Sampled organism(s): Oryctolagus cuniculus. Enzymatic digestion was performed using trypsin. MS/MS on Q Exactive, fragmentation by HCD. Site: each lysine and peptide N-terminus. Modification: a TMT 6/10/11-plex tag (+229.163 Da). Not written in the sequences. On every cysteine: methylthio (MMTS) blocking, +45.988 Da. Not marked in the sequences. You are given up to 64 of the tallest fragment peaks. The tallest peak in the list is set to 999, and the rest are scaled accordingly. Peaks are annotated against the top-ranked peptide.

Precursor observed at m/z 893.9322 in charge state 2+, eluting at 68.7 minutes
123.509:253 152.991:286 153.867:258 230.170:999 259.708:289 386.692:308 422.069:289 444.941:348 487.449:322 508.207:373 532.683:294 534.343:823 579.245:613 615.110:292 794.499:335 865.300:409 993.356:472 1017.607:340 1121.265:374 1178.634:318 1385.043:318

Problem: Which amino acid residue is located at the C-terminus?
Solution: Lysine (K)

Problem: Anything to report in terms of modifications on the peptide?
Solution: No modification to report.

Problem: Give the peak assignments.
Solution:
- y3, 534.343
- y5, 794.499
- b2, 508.207
- b3, 579.245
- b5, 865.300
- b6, 993.356
- tag ion, 230.170

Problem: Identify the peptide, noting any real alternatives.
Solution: CEACHQFITGK (0.99)

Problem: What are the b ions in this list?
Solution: b2, b3, b5 and b6.

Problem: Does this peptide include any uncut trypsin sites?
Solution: Zero missed sites.

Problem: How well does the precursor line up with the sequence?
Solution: Theory gives m/z 893.9293; the error is then +3.3 ppm.